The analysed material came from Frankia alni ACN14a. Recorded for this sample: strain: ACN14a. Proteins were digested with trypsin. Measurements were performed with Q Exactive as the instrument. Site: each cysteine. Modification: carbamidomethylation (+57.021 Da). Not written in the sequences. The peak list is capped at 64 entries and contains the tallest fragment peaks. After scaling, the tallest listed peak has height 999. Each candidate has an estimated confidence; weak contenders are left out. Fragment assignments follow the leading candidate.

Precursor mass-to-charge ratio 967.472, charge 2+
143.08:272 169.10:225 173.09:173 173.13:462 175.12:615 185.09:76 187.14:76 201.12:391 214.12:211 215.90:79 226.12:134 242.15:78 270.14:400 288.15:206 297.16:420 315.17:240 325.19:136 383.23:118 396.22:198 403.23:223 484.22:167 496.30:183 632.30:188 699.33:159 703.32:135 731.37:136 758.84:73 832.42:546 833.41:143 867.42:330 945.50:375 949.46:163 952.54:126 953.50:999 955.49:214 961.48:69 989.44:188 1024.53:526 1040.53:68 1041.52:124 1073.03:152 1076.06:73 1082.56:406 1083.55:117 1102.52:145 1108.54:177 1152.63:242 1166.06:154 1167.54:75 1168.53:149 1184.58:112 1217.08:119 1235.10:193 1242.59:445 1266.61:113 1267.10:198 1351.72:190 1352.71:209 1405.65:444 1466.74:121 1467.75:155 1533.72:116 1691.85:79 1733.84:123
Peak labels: 175.12 y_1 +R, 403.23 y_3 +LD, 632.30 y_5 +ND, 731.37 y_6 +V, 832.42 y_7 +T, 945.50 y_8 +I, 1082.56 y_9 +H, 1242.59 y_10 +C, 1405.65 y_11 +Y, 703.32 y_11 2+, 1533.72 y_12 +Q, 1733.84 y_14 +SL, 867.42 y_14 2+, 201.12 b_2 +TV, 288.15 b_3 +S, 989.44 b_8, 1102.52 b_9 +I, 758.84 y_12-NH3 2+, 270.14 b_3-H2O, 383.23 b_4-H2O, 173.13 a_2, 214.12 int. VN, 242.15 int. LQ, 297.16 int. TVN-H2O, 315.17 int. TVN
What it could be:
  TVSLQYCHITVNDLDR | 0.99
Calculated mass: 1932.9364 Da; Explained intensity: 50%; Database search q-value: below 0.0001; From protein: Lyase (FRAAL2073, Q0RP13); Residues: 2-17; Neutral mass: 1932.929 Da; Order not fixed by the main ion series: T1-V2, N12-D13, L14-D15